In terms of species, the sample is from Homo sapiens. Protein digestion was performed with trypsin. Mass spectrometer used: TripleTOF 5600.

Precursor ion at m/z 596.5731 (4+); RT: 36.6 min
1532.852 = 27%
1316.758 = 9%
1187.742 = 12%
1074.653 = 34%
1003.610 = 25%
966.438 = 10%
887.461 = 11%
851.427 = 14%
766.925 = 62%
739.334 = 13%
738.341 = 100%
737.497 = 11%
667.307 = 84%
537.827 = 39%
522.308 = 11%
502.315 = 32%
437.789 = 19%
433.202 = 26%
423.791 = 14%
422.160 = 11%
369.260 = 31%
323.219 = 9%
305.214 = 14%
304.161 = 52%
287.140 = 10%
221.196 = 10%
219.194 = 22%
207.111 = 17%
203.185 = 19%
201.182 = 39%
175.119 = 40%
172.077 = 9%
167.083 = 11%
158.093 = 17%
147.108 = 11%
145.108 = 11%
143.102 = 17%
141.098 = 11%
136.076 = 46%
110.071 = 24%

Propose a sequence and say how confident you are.
(+304.21)-K(+304.21)HEAIETDIAAYEER
Match probability: 99%

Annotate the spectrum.
y6 at 738.341 | y5 at 667.307 | b8²⁺ at 766.925 | y2 at 304.161 | immonium Y at 136.076 | y1 at 175.119 | b4²⁺ at 537.827 | b4 at 1074.653 | b3²⁺ at 502.315 | b1²⁺ at 369.260 | b8 at 1532.852 | y3 at 433.202 | b3 at 1003.610 | immonium H at 110.071 | b2²⁺ at 437.789 | y1-NH3 at 158.093 | whole tag at 305.214 | y7 at 851.427 | b5 at 1187.742 | y8 at 966.438 | y2-NH3 at 287.140 | b6 at 1316.758

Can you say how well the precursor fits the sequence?
Error -0.3 ppm vs. calculated m/z 596.5733.